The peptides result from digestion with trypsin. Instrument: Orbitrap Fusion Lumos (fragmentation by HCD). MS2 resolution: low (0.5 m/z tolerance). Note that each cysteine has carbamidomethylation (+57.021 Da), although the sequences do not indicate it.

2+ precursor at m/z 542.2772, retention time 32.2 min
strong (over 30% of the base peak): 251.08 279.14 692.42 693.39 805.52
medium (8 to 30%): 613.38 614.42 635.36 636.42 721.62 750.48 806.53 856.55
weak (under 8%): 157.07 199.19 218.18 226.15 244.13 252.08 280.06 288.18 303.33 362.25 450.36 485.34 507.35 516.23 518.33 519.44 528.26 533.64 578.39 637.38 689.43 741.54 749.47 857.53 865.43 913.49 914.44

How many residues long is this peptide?
Its length is 11 residues.

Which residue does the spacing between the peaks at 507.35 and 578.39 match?
Here the gap is 71.04, a match for alanine (A) with its residue mass of 71.04.

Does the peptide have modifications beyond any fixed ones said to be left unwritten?
No.

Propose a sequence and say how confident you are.
- DYIGGAGFGVK: near certain, 99%

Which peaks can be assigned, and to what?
[(303.33, "y3"), (450.36, "y4"), (507.35, "y5"), (578.39, "y6"), (635.36, "y7"), (692.42, "y8"), (805.52, "y9"), (279.14, "b2"), (251.08, "a2"), (693.39, "y8 isotope"), (806.53, "y9 isotope")]

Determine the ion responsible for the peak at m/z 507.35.
The annotation at m/z 507.35 is y5, which stands for the last 5 residues (GFGVK), charge 1+.